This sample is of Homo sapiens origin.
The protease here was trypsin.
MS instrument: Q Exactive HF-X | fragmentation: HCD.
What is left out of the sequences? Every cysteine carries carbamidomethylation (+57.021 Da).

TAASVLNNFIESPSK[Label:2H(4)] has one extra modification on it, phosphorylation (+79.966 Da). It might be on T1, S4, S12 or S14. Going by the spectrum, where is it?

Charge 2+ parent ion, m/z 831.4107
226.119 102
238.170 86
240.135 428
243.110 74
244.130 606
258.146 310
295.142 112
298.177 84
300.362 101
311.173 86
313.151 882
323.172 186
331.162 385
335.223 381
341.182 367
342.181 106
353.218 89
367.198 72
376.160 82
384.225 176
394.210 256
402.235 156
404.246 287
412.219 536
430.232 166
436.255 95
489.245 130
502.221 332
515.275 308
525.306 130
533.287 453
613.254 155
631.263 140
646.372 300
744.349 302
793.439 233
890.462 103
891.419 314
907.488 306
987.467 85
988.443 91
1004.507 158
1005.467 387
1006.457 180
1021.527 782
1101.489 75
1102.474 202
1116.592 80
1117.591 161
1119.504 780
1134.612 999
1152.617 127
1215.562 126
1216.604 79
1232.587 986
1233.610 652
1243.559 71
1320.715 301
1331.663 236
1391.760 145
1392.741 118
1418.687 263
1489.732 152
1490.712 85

The position is S12, as in TAASVLNNFIES[Phospho]PSK[Label:2H(4)]. The fragment evidence, y2+ at 238.170 and y3+ at 335.223, agrees with S12 but not with S14. The fragment evidence, y8+ at 1005.467, y9+ at 1119.504 and y10+ at 1232.587, agrees with S12 but not with S4. ion(s): b3+ at 244.130, y9+ at 1119.504 and y10+ at 1232.587 | fits: S12 | does not fit: T1.

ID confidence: 0.95
Interpreted peaks:
238.170 y2+
335.223 y3+
502.221 y4+
631.263 y5+
744.349 y6+
891.419 y7+
1005.467 y8+
1119.504 y9+
1232.587 y10+
1331.663 y11+
1418.687 y12+
1489.732 y13+
244.130 b3+
331.162 b4+
430.232 b5+
404.246 y4-H3PO4+
533.287 y5-H3PO4+
613.254 y5-H2O+
646.372 y6-H3PO4+
793.439 y7-H3PO4+
907.488 y8-H3PO4+
988.443 y8-NH3+
1021.527 y9-H3PO4+
1101.489 y9-H2O+
1102.474 y9-NH3+
1134.612 y10-H3PO4+
1215.562 y10-NH3+
1320.715 y12-H3PO4+
1391.760 y13-H3PO4+
226.119 b3-H2O+
313.151 b4-H2O+
412.219 b5-H2O+
525.306 b6-H2O+
402.235 a5+
240.135 internal ASV-H2O
258.146 internal ASV
376.160 internal NNF
489.245 internal LNNF